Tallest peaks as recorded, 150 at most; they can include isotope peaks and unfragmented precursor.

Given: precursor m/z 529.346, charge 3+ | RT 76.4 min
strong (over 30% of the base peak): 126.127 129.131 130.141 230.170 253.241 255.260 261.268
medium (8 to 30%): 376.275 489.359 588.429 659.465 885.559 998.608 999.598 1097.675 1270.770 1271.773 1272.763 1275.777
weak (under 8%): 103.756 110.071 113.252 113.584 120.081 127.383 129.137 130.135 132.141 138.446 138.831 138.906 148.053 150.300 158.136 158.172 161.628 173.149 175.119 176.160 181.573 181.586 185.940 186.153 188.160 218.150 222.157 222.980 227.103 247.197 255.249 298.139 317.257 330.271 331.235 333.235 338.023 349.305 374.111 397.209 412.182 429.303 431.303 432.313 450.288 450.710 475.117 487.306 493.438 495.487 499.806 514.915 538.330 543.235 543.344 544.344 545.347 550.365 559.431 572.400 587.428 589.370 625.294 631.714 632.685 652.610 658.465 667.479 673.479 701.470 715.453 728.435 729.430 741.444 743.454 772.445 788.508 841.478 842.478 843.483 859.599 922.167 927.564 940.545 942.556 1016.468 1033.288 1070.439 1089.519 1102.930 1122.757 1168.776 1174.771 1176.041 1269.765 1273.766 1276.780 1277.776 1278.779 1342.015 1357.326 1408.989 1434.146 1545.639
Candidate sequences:
* (tmt)-K(tmt)NPEAVIK(tmt), probability 99%
Molecular formula: C64[13C]12H131N14[15N]3O18; Intensity explained: 46%; Bond coverage: 7 of 7; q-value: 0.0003; Source protein: non-specific serine/threonine protein kinase (MGAL_10B094102, A0A8B6HFZ0); Species: Mytilus galloprovincialis; Residues the ladder does not order: none
What each peak is:
tag reporter: 130.141
tag reporter: 129.131
tag reporter: 126.127
whole tag: 230.170
y1: 376.275
y2: 489.359
y4: 659.465
y6: 885.559
y3: 588.429
y7: 999.598
b5: 998.608
b6: 1097.675
b2: 701.470
b1: 587.428
tag reporter: 129.137
y5: 788.508
a2: 673.479
internal PEA: 298.139
b5++: 499.806
b4: 927.564
internal NPEA: 412.182
a1: 559.431
internal PEAV: 397.209
tag reporter: 130.135

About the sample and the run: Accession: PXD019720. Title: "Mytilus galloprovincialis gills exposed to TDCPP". Sample: Mytilus galloprovincialis. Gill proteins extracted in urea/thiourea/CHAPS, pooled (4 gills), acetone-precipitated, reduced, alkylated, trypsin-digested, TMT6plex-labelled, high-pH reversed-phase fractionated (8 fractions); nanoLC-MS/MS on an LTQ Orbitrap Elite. Conditions of this sample: run type: fraction series; material: gills; mixed conditions: control, solvent control (acetone) and TDCPP 10 µg/L at 7 and 28 days; extract: high pH reversed-phase peptide fraction; fraction: fraction 6. Digestion enzyme: trypsin. Acquisition was done on LTQ Orbitrap Elite.